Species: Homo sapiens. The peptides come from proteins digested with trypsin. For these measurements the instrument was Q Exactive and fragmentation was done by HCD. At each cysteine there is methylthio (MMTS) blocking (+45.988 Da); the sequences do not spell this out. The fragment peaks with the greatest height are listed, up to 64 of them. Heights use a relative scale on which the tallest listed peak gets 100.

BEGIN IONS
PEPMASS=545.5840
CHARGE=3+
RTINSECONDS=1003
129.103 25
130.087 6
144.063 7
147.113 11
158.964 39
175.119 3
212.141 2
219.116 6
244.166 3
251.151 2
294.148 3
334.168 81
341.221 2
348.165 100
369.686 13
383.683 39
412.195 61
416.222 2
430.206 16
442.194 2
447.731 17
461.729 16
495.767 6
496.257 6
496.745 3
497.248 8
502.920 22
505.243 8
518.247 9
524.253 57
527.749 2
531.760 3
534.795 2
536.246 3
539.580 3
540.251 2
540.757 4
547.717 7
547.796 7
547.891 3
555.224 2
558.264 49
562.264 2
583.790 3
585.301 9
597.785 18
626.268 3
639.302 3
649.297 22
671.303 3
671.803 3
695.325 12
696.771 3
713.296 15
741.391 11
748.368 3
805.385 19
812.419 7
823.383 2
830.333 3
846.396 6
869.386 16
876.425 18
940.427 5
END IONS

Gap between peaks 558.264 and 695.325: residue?
Gap of 137.061 observed, consistent with residue mass 137.059 for histidine (H).

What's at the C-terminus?
Lysine, written K.

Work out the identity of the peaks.
mz,ion
348.165,b7++
412.195,b9++
524.253,prec-CH4SO+++
558.264,b6+
383.683,b8++
129.103,y1-H2O+
649.297,y6-CH4SO+
805.385,y8-CH4SO+
597.785,b13++
876.425,y9-CH4SO+
461.729,b10++
869.386,y8+
430.206,b4+
713.296,y6+
695.325,b7+
147.113,y1+
505.243,b11++
130.087,y1-NH3+
940.427,y9+
671.803,b14++ M+1
671.303,b14++
294.148,y2+
531.760,b12-H2O++
539.580,prec-H2O+++
748.368,y7-CH4SO+
626.268,y5+
562.264,y5-CH4SO+
555.224,y4+
823.383,b9+
540.251,b6-H2O+

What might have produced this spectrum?
SRADAGHAGVSANM(ox)M(ox)K
Posterior probability: 99%

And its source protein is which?
Spindlin-1 (SPIN1, Q9Y657), residues 13 to 28.

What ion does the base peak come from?
m/z 348.165 represents b7++, namely the first 7 residues (SRADAGH), charge 2+.

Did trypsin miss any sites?
missed=1; after R2.